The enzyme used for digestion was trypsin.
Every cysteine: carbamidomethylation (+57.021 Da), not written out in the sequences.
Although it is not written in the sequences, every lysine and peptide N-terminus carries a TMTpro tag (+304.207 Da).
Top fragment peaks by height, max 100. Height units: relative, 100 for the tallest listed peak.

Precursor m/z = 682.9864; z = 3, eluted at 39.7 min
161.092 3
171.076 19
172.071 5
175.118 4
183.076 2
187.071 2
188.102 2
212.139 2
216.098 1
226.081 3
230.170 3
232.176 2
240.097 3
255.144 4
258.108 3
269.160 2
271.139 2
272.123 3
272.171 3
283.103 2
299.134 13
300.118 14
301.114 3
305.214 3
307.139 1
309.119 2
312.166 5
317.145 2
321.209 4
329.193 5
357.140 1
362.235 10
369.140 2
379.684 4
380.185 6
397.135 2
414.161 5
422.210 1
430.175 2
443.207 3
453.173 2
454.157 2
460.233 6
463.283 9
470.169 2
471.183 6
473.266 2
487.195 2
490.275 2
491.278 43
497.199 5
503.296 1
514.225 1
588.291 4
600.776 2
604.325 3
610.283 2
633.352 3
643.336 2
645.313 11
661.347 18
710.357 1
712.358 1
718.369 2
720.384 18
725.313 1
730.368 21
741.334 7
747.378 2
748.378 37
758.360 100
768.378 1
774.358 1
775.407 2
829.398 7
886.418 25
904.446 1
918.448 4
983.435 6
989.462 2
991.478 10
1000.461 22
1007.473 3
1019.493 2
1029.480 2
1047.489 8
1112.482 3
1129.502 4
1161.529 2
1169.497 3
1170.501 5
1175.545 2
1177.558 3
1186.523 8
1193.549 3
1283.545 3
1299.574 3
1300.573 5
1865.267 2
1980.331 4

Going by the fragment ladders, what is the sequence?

Taking the precursor at m/z 682.9864 with its charge of 3+, we get a neutral mass of 2045.937 Da.

y ladder from the C-terminus, baseline water + proton = 19.018:
y1 175.118: +156.100 = R
y2 272.171: +97.053 = P
y3 329.193: +57.022 = G
y4 460.233: +131.040 = M
y5 588.291: +128.058 = Q
y6 645.313: +57.022 = G
y7 758.360: +113.047 = P(+15.99)
y8 829.398: +71.038 = A
y9 886.418: +57.020 = G
y10 1000.461: +114.043 = N
y11 1129.502: +129.041 = E
y12 1186.523: +57.021 = G
y13 1299.574: +113.051 = P(+15.99)
Remaining mass between the last y ion and MH+: 747.37 = a stretch of undetermined residues

We read the b series from the N-terminus, starting from a proton (1.007):
b1 362.235: +361.228 = G with the terminal +304.21
b2 491.278: +129.043 = E
b3 604.325: +113.047 = P(+15.99)
b4 661.347: +57.022 = G
b5 748.378: +87.031 = S
b 918.448: +170.070 = a stretch of undetermined residues
b 1047.489: +129.041 = E
b 1161.529: +114.040 = N

With a calculated mass of 2045.940 Da, GEP[+15.9949]GSP[+15.9949]GENGAP[+15.9949]GQMGPR is the matched peptide.

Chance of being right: 90%
Peak labels: y1 (175.118), y2 (272.171), y3 (329.193), y4 (460.233), y5 (588.291), y6 (645.313), y7 (758.360), y7++ (379.684), y8 (829.398), y9 (886.418), y10 (1000.461), y11 (1129.502), y12 (1186.523), y13 (1299.574), b1 (362.235), b2 (491.278), b3 (604.325), b4 (661.347), b5 (748.378), b7 (918.448), b8 (1047.489), b9 (1161.529), y2-NH3 (255.144), y3-NH3 (312.166), y4-NH3 (443.207), y7-NH3 (741.334), y10-NH3 (983.435), y11-NH3 (1112.482), y12-NH3 (1169.497), b2-H2O (473.266), b4-H2O (643.336), b5-H2O (730.368), b8-H2O (1029.480), a2 (463.283), a4 (633.352), a5 (720.384), a8 (1019.493), internal P[+15.9949]G (171.076), internal NG (172.071), internal GE (187.071), internal P[+15.9949]GS-H2O (240.097), internal P[+15.9949]GS (258.108), internal GEN-H2O (283.103), internal P[+15.9949]GQ (299.134), internal EP[+15.9949]G (300.118), internal GEN (301.114), internal P[+15.9949]GEN (414.161), internal P[+15.9949]GQM (430.175), internal P[+15.9949]GENG (471.183), internal P[+15.9949]GQMG (487.195), whole tag (305.214)